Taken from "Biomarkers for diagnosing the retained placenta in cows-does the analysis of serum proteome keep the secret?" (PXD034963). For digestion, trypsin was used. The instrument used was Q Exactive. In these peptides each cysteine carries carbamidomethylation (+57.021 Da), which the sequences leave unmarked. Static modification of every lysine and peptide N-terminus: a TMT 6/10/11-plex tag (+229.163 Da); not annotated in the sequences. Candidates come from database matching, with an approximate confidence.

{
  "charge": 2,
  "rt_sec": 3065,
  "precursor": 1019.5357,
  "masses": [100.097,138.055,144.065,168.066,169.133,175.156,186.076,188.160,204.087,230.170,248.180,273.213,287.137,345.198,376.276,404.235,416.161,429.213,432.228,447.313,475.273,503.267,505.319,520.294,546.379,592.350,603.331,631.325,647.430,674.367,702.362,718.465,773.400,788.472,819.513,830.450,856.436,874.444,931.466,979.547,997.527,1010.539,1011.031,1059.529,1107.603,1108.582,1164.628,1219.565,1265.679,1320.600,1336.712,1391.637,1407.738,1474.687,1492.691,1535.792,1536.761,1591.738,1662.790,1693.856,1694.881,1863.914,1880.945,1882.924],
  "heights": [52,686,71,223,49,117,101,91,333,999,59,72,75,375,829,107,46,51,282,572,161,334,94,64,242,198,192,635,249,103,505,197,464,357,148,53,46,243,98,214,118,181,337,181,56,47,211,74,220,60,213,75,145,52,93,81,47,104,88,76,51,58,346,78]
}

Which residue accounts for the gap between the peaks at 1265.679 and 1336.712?
Peak-to-peak difference 71.033; matches alanine (A), residue mass 71.037.

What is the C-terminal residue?
That is lysine (K).

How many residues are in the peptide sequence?
Length: 16 residues.

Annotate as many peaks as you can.
376.276: y1, 447.313: y2, 546.379: y3, 647.430: y4, 718.465: y5, 819.513: y6, 979.547: y7, 1107.603: y8, 1164.628: y9, 1265.679: y10, 1336.712: y11, 1407.738: y12, 1535.792: y13, 1693.856: y15, 345.198: b1, 432.228: b2, 503.267: b3, 631.325: b4, 702.362: b5, 773.400: b6, 874.444: b7, 931.466: b8, 1059.529: b9, 1219.565: b10, 1320.600: b11, 1391.637: b12, 1492.691: b13, 1591.738: b14, 1662.790: b15, 856.436: b7-H2O, 1474.687: b13-H2O, 404.235: a2, 475.273: a3, 603.331: a4, 674.367: a5, 1010.539: precursor-H2O 2+, 1011.031: precursor-NH3 2+, 287.137: internal SAQ, 230.170: cleaved tag

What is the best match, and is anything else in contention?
{"DSAQAATGQCTATVAK": "99%"}

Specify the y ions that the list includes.
y1, y2, y3, y4, y5, y6, y7, y8, y9, y10, y11, y12, y13 and y15.

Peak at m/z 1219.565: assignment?
That's b10 at m/z 1219.565, in other words the first 10 residues (DSAQAATGQC), charge 1+.

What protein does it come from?
Kininogen-2 (KNG2, P01045), residues 97 to 112.